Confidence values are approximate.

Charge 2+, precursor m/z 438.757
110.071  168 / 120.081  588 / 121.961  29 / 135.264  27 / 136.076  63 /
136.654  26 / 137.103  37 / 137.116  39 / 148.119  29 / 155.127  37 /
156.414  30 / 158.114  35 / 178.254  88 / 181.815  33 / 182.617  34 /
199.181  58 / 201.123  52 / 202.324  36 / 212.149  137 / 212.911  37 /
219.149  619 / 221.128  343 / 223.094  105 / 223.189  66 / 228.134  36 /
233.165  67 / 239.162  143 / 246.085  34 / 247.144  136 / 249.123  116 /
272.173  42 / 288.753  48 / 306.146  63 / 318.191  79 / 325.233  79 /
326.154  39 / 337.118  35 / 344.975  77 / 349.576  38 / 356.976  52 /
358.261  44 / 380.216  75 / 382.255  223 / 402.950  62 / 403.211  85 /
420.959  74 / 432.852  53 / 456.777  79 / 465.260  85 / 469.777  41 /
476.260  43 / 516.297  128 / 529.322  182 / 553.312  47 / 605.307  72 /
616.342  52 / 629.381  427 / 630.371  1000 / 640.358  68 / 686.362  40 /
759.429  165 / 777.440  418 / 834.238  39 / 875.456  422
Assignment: VFTFGLGK(+8.01)
P(correct): 99%
Modifications: a heavy SILAC label on K8; Chemical formula: C37[13C]6H65N7[15N]2O10; Share of listed intensity explained: 55%; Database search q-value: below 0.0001; Neutral mass: 875.499 Da; Order taken from the database: none
Explained peaks:
mz,ion
120.081,Imm-F
137.116,y1-H2O
155.127,y1
212.149,y2
219.149,a2
221.128,int FT-CO
228.134,int GLG
247.144,b2
249.123,int FT
306.146,int TFG
325.233,y3
380.216,y7-H2O^2
382.255,y4
529.322,y5
630.371,y6
759.429,y7-H2O
777.440,y7

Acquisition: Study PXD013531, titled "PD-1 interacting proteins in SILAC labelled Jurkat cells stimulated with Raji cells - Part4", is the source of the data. Sample organism: Homo sapiens. The sample: strain: Jurkat T cells with heavy-labelled Raji B cells; material: PD-1-OST affinity-purified complexes from cell lysate; extract: Strep-Tactin affinity purification. The protease here was trypsin. Mass spectrometer used: Orbitrap Fusion Lumos. Peaks come from MaxQuant's processed lists, in which most multiply charged fragments are given as 1+.